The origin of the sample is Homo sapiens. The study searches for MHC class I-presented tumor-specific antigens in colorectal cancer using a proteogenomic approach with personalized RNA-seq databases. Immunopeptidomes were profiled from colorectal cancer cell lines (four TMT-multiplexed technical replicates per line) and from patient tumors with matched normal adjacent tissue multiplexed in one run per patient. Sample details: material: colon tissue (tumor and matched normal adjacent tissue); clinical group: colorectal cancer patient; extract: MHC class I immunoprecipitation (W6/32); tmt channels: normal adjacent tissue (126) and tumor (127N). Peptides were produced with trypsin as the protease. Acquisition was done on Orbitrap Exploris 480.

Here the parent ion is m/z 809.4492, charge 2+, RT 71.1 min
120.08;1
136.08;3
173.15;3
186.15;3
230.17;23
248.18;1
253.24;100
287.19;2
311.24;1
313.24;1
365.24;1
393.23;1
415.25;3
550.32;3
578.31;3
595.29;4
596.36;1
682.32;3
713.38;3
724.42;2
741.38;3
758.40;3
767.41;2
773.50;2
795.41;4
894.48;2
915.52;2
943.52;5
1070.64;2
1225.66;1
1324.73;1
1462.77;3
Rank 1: [TMT6plex]-YSDSLVQK[TMT6plex]GY (0.90)
Elemental formula: C68[13C]8H118N14[15N]2O22 | Monoisotopic mass: 1616.8816 Da | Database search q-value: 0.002 | Protein: DNA mismatch repair protein Msh6 (MSH6, P52701) | Position in protein: 469-478 | Species: Homo sapiens | Measured neutral mass: 1616.884 Da | Order taken from the database: S2-D3, K8-Y10
Fragment ions:
intact tag 230.17
b3 595.29
b5 795.41
imm Y 136.08
b4 682.32
b6 894.48
a5 767.41
y4 724.42
b1 393.23
y3 596.36
a1 365.24
y9 1225.66